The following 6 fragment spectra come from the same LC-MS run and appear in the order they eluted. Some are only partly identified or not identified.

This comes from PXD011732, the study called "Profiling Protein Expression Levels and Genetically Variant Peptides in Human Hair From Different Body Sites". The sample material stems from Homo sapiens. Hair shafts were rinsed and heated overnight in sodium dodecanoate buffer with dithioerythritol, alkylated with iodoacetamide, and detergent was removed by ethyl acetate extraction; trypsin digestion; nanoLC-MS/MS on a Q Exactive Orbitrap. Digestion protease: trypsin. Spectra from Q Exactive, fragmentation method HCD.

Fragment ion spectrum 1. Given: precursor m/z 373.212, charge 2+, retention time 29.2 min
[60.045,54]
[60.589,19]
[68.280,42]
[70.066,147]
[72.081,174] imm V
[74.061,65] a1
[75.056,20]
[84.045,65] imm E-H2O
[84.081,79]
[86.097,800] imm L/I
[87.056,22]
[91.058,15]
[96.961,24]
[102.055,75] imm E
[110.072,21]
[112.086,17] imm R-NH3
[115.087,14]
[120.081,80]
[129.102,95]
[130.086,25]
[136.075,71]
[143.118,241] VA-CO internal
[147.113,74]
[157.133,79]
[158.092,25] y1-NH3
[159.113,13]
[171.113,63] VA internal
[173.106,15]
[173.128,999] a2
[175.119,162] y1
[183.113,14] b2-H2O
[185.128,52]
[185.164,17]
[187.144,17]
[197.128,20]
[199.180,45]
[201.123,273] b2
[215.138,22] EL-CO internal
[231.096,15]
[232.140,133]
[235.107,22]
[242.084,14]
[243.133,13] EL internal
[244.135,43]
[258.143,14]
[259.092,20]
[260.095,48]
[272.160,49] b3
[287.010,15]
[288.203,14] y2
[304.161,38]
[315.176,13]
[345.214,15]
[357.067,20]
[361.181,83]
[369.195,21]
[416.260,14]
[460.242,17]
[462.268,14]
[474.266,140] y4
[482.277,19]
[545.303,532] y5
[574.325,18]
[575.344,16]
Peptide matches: {"TVAGELR": "45%", "SLAIEGR": "10%", "something unlisted": "45%"}
More than one peptide fits the precursor and some of the fragments.
Observed mass: 744.409 Da

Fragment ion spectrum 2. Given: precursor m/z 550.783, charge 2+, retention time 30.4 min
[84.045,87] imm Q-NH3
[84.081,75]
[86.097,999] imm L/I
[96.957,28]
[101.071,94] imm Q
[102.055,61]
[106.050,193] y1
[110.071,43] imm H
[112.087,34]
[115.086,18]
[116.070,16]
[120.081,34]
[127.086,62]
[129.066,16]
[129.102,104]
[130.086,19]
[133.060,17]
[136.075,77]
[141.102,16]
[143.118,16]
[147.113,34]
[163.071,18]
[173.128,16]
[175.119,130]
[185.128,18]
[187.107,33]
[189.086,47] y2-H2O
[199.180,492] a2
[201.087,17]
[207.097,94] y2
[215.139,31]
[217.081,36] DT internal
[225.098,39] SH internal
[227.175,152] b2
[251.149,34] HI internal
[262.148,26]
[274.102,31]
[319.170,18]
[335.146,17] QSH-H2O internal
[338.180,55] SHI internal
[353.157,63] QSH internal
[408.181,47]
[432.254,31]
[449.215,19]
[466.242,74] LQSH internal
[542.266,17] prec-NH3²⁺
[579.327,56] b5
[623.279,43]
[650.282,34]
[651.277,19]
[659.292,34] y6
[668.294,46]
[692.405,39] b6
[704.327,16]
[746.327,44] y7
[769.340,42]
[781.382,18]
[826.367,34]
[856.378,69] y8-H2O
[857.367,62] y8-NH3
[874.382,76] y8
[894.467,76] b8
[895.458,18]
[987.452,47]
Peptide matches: {"ILQSHISDTS": "99%"}
Theoretical neutral mass: 1099.5510 Da | Cleavages seen: 7 of 9 | Observed mass: 1099.551 Da

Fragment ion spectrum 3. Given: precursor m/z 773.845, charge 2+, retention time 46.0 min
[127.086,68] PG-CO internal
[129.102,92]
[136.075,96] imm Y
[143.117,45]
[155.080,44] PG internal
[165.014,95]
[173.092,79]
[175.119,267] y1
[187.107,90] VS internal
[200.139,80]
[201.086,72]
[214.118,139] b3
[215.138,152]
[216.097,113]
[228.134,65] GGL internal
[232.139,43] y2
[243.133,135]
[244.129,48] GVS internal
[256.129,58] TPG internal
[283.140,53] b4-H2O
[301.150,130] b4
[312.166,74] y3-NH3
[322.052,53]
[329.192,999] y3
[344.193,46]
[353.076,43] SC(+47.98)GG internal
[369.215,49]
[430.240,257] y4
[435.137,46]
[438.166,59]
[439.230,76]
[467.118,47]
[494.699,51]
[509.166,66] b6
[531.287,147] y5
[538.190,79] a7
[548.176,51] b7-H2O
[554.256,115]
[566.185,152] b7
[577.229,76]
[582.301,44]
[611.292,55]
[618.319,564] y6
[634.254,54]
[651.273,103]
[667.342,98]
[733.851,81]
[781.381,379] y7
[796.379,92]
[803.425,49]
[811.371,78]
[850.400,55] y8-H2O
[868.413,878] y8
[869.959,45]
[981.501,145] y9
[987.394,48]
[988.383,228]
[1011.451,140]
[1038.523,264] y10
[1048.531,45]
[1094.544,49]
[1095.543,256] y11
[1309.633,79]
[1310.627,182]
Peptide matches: {"GGVSC(+47.98)GGLSYSTTPGR": "90%"}
Theoretical neutral mass: 1545.6729 Da | Cleavages seen: 13 of 15 | Observed mass: 1545.675 Da

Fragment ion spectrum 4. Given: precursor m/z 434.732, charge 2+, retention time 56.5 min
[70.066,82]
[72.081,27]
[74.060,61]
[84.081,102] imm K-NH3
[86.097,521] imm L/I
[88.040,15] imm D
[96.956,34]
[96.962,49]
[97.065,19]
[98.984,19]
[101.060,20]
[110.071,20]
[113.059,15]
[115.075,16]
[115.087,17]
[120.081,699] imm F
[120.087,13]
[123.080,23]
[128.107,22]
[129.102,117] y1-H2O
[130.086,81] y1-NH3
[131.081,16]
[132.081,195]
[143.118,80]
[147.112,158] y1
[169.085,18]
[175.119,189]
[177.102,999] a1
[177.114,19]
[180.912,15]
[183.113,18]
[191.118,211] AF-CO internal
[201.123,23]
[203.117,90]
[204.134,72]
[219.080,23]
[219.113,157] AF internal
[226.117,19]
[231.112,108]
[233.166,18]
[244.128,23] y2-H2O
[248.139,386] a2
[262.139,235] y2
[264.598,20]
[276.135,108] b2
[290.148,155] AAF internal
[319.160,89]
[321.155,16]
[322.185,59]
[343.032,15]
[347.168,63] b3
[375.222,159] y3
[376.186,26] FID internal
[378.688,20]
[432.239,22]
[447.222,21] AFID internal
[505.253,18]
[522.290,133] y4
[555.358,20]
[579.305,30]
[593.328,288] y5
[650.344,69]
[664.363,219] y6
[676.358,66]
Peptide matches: {"(+57.02)-FAAFIDK": "65%", "something unlisted": "35%"}
Observed mass: 867.449 Da

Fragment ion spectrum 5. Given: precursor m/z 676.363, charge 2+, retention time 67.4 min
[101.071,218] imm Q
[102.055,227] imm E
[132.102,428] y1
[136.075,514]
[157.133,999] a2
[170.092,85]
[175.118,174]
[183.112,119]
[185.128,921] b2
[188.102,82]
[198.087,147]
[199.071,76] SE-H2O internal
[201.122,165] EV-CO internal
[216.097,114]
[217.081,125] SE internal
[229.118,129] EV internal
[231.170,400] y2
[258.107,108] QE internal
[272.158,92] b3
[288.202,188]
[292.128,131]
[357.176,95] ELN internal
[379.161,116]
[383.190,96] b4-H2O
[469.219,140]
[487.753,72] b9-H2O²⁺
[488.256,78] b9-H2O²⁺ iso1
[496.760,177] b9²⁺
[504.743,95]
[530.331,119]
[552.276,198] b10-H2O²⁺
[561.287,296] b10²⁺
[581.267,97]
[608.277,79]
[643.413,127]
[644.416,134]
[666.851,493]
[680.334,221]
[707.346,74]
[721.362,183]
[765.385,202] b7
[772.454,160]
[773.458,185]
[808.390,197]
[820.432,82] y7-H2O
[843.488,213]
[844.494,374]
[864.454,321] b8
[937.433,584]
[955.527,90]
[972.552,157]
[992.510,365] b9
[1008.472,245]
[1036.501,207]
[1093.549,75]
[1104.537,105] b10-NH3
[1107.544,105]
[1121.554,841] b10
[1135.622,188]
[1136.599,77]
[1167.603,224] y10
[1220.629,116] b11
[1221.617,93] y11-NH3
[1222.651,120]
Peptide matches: {"LASELNHVQEVL": "99%"}
Theoretical neutral mass: 1350.7143 Da | Cleavages seen: 7 of 11 | Observed mass: 1350.711 Da

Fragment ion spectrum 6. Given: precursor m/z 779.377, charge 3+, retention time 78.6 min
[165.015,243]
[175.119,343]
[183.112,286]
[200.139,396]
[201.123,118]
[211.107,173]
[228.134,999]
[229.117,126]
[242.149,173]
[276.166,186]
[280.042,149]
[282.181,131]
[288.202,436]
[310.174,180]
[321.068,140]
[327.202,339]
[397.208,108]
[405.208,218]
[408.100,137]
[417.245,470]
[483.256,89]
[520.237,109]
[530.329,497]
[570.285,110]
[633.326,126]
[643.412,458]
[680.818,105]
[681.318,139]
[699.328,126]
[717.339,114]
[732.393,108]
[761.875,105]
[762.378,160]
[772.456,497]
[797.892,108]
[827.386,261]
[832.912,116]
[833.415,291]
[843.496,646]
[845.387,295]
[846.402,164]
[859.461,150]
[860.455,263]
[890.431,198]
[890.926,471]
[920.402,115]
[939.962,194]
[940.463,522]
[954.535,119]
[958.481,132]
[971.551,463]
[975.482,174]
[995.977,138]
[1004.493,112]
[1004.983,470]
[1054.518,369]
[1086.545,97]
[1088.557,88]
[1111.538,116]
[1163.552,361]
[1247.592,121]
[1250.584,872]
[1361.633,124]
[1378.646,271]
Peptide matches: no reliable match
Observed mass: 2335.109 Da